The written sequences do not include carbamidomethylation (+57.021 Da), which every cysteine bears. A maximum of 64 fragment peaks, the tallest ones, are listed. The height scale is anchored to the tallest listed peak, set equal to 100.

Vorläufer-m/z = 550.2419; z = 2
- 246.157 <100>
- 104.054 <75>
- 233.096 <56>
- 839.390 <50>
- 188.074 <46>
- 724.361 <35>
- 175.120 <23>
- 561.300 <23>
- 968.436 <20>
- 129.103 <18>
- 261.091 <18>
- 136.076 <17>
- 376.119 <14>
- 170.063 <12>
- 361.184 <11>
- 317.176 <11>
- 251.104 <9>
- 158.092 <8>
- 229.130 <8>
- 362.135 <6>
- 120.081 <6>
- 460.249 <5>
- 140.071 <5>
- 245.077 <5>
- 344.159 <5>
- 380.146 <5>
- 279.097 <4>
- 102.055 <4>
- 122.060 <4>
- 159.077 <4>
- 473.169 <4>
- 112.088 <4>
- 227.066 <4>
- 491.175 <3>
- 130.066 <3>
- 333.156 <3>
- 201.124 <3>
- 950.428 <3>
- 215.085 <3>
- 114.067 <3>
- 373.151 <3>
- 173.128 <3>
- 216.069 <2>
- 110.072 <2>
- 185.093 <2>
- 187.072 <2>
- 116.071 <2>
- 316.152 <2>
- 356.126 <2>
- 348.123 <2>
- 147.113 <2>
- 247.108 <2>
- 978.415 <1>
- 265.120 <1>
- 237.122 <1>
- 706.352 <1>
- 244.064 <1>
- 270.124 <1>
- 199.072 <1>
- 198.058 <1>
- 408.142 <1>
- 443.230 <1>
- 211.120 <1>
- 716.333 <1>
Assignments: 175.12 is y1 +R; 246.16 is y2 +A; 361.18 is y3 +D; 460.25 is y4 +V; 561.30 is y5 +T; 724.36 is y6 +Y; 839.39 is y7 +D; 968.44 is y8 +E; 261.09 is b2 +ME; 376.12 is b3 +D; 158.09 is y1-NH3; 229.13 is y2-NH3; 344.16 is y3-NH3; 443.23 is y4-NH3; 706.35 is y6-H2O; 950.43 is y8-H2O; 233.10 is a2; 348.12 is a3; 159.08 is internal DA-CO; 173.13 is internal TV-CO; 187.07 is internal DA; 201.12 is internal TV; 227.07 is internal ED-H2O; 237.12 is internal YT-CO; 245.08 is internal ED; 247.11 is internal YT-H2O; 251.10 is internal DY-CO; 265.12 is internal YT; 279.10 is internal DY; 316.15 is internal TVD; 362.14 is internal DYT-H2O; 380.15 is internal DYT; 408.14 is internal EDY; 102.06 is E immonium; 104.05 is M immonium; 112.09 is R-NH3 immonium; 136.08 is Y immonium
Candidate: MEDYTVDAR [high, 99%]
Molecular formula: C45H70N12O18S | Theoretical neutral mass: 1098.4652 Da | Error: +3.7 ppm | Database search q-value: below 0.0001 | Residues whose order the peaks leave open: none

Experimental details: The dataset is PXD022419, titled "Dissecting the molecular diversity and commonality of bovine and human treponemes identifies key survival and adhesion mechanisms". The digesting enzyme was trypsin. The mass spectrometer used for acquisition was Q Exactive.